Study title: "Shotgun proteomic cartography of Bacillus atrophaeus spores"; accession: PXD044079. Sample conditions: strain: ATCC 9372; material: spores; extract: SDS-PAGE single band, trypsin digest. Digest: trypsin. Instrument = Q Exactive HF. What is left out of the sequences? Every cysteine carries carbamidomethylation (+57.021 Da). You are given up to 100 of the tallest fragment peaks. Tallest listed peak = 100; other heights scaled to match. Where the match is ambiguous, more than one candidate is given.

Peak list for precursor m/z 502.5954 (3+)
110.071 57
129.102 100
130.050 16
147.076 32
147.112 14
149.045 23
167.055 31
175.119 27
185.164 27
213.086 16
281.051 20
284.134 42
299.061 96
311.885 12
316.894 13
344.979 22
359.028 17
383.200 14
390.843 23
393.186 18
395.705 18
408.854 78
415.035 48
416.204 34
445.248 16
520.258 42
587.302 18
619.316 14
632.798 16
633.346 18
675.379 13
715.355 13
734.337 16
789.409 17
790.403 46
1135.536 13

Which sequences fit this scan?
1) KIESEQSALHVHQ [confident, 99%]

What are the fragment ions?
ion	m/z
y1	147.076
y2	284.134
y3	383.200
y4	520.258
y5	633.346
y10	1135.536
y11^2	632.798
b5	587.302
b6	715.355
y1-NH3	130.050
b7-NH3^2	393.186
immonium H	110.071

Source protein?
Septation ring formation regulator EzrA (ezrA, A0ABN3ZBP9), residues 555 to 567.